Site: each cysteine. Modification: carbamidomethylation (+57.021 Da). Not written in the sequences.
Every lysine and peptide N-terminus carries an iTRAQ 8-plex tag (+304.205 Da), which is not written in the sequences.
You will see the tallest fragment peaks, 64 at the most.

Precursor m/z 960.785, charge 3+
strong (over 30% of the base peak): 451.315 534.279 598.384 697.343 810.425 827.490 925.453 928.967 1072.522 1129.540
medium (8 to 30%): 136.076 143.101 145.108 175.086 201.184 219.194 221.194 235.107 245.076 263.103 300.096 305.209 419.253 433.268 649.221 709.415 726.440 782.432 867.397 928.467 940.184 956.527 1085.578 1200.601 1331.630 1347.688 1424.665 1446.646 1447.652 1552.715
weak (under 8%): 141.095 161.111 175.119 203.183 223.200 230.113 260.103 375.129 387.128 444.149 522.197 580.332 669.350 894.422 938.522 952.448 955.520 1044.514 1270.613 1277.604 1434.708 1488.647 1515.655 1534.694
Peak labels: {"451.315": "y1", "598.384": "y2", "726.440": "y3", "827.490": "y4", "956.527": "y5", "1085.578": "y6", "1200.601": "y7", "1434.708": "y9", "419.253": "b1", "534.279": "b2", "697.343": "b3", "810.425": "b4", "925.453": "b5", "1072.522": "b6", "1129.540": "b7", "1331.630": "b8", "1446.646": "b9", "709.415": "y3-NH3", "938.522": "y5-H2O", "867.397": "y11-H2O^2", "1515.655": "b10-H2O", "669.350": "a3", "782.432": "a4", "230.113": "internal TQ", "235.107": "internal SF", "245.076": "internal DE", "260.103": "internal GW(+15.99)", "263.103": "internal DF", "375.129": "internal GW(+15.99)D", "522.197": "internal DFGW(+15.99)", "136.076": "imm Y", "305.209": "whole tag", "1447.652": "b9+i"}
Hits:
1. NDYIDFGW(+15.99)DSFDEETQFK [0.90]
Modified residues: oxidation on W8 | Molecular formula: C117[13C]14H182N28[15N]2O43 | Monoisotopic mass: 2879.3387 Da | Cleavages seen: 16 of 17 | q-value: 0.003 | Order not fixed by the main ion series: S10-F11

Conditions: Sample source (organism): Phaeodactylum tricornutum. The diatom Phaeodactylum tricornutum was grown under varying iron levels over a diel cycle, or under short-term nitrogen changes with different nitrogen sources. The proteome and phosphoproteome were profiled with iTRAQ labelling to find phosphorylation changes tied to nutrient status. Conditions of this sample: material: cells. Proteins were proteolysed with trypsin. The instrument was LTQ Orbitrap Velos.